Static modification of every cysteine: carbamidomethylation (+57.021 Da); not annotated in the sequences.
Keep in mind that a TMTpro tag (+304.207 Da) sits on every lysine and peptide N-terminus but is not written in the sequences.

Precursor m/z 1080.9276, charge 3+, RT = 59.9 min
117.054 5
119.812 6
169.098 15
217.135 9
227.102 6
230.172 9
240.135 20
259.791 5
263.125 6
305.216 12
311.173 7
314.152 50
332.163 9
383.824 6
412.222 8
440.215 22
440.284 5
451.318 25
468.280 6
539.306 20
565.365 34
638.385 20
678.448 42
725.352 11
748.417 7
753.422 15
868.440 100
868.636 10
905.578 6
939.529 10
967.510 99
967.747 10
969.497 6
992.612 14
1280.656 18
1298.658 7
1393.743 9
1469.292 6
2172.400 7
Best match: YAVDDVPFSIPAAAEVADLSNIINK (0.99)
PTMs: only the fixed ones | Formula: C135[13C]14H236N30[15N]4O45 | Taxon: Mus musculus | Observed mass: 3239.761 Da | Order not shown by the fragments: A2-V3, P7-S9, I10-L19, N21-I22
Assigned peaks:
117.054 5 unknown
119.812 6 unknown
169.098 15 int. PA
217.135 9 unknown
227.102 6 unknown
230.172 9 unknown
240.135 20 int. PAA
259.791 5 unknown
263.125 6 unknown
305.216 12 whole tag
311.173 7 int. PAAA
314.152 50 int. PFS-18
332.163 9 int. PFS
383.824 6 unknown
412.222 8 unknown
440.215 22 int. PAAAE
440.284 5 a1
451.318 25 y1
468.280 6 b1
539.306 20 unknown
565.365 34 y2
638.385 20 b3
678.448 42 y3
725.352 11 unknown
748.417 7 unknown
753.422 15 b4
868.440 100 b5
868.636 10 unknown
905.578 6 y5
939.529 10 unknown
967.510 99 b6
967.747 10 unknown
969.497 6 unknown
992.612 14 y6
1280.656 18 b9-18
1298.658 7 b9
1393.743 9 b10-18
1469.292 6 unknown
2172.400 7 unknown

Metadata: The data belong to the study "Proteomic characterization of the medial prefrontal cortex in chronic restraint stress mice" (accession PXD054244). Organism of origin: Mus musculus. The digesting enzyme was trypsin. Instrument: Orbitrap Fusion Lumos.